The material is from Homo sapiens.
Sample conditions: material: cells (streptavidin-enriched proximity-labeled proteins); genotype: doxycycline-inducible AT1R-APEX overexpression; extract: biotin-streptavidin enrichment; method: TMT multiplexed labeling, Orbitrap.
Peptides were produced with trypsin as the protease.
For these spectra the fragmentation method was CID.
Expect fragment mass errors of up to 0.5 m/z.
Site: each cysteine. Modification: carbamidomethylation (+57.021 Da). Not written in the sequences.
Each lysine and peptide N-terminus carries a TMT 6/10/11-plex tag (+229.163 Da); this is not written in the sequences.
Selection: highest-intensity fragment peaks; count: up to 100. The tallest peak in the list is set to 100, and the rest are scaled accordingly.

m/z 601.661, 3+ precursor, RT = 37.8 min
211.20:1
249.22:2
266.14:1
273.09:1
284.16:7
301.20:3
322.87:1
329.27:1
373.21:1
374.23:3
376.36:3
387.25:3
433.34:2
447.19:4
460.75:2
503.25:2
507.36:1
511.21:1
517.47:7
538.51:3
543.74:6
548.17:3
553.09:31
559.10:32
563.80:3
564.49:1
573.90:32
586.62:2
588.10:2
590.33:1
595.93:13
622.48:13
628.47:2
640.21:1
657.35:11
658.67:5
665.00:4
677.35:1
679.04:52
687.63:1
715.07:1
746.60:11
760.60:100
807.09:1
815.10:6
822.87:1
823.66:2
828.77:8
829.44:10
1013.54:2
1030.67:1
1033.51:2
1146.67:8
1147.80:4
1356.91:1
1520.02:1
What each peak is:
284.16  y2+
447.19  y3+
657.35  y5+
1030.67  y8+
387.25  b4++
517.47  b6++
1146.67  b7+
573.90  b7++
622.48  b8++
679.04  b9++
760.60  b10++
829.44  b11++
553.09  b11+++
433.34  y7-H2O++
595.93  precursor-H2O+++
1147.80  b7+ isotope
Peptide: EREEFLIPIYHQ
Estimated confidence: near certain
PTMs: only the fixed ones
Calculated monoisotopic mass: 1801.9566 Da
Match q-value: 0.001
Protein: Acetyl-CoA carboxylase 1 (ACACA, Q13085)
Residues: 2170-2181
Taxon: Homo sapiens
Measured neutral mass: 1801.961 Da
Termini: one end was not made by the enzyme
Residues whose order the peaks leave open: E1-E4, F5-L6